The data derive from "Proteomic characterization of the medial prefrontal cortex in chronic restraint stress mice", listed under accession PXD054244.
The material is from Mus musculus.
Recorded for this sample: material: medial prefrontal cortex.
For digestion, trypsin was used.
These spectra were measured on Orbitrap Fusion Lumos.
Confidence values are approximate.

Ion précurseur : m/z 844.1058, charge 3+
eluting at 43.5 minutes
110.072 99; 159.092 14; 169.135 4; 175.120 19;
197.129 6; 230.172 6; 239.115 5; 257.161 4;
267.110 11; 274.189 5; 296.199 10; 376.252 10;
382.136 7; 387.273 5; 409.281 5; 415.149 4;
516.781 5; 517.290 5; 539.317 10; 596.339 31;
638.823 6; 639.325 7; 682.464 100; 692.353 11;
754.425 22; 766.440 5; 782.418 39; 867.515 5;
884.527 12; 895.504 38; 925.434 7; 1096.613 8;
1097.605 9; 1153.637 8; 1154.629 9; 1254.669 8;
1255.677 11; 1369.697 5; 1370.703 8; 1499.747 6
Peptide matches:
1) (tmtpro)-AYGWLHEDTGPDSDPVVIVR, probability 99%
Error: +5.2 ppm
Species: Mus musculus
Measured neutral mass: 2529.296 Da
Order not shown by the fragments: P11-D12, S13-D14, P15-V17
Peaks accounted for:
mz,ion
110.072,imm(H)
159.092,imm(W)
169.135,internal PV-CO
175.120,y1
197.129,internal PV
239.115,internal HE-CO
257.161,y2-NH3
267.110,internal HE
274.189,y2
296.199,internal PVV
376.252,b1
382.136,internal HED
387.273,y3
409.281,internal PVVI
415.149,internal PDSD
516.781,b6^2+
539.317,b2
596.339,b3
638.823,b8^2+
639.325,b8^2+ M+1
682.464,y6
754.425,a4
782.418,b4
884.527,y8
895.504,b5
1096.613,y10
1153.637,y11
1254.669,y12
1255.677,y12 M+1
1369.697,y13
1370.703,y13 M+1